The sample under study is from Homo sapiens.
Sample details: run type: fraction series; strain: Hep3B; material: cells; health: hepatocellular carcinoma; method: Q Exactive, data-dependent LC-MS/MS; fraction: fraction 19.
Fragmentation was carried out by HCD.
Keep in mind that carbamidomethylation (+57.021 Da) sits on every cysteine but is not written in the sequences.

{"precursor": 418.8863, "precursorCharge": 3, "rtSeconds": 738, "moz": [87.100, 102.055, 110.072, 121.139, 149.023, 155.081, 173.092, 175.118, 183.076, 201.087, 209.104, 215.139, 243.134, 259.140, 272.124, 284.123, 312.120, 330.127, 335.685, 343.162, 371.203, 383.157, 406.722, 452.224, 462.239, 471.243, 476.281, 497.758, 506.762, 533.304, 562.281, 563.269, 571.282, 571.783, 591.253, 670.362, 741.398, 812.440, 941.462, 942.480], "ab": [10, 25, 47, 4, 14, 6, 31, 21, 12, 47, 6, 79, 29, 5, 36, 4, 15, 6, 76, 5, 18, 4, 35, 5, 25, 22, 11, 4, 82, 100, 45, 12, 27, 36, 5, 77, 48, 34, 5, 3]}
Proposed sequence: IEAEAAHGTVTR, high
Modified residues: none
Molecular formula: C52H87N17O19
Calculated monoisotopic mass: 1253.6364 Da
Precursor error: +0.5 ppm
Matched intensity: 93%
Bond coverage: 9 of 11
Taxon: Homo sapiens
Fragment assignments:
m/z 175.118: y1
m/z 476.281: y4
m/z 533.304: y5
m/z 670.362: y6
m/z 335.685: y6^2+
m/z 741.398: y7
m/z 371.203: y7^2+
m/z 812.440: y8
m/z 406.722: y8^2+
m/z 471.243: y9^2+
m/z 506.762: y10^2+
m/z 571.282: y11^2+
m/z 243.134: b2
m/z 259.140: y2-NH3
m/z 462.239: y9-H2O^2+
m/z 497.758: y10-H2O^2+
m/z 562.281: y11-H2O^2+
m/z 215.139: a2
m/z 173.092: int(EA-CO)
m/z 183.076: int(EA-H2O)
m/z 201.087: int(EA)
m/z 209.104: int(AH)
m/z 272.124: int(AEA)
m/z 312.120: int(EAE-H2O)
m/z 330.127: int(EAE)
m/z 343.162: int(AEAA)
m/z 102.055: imm. E
m/z 110.072: imm. H
m/z 571.783: y11^2+ M+1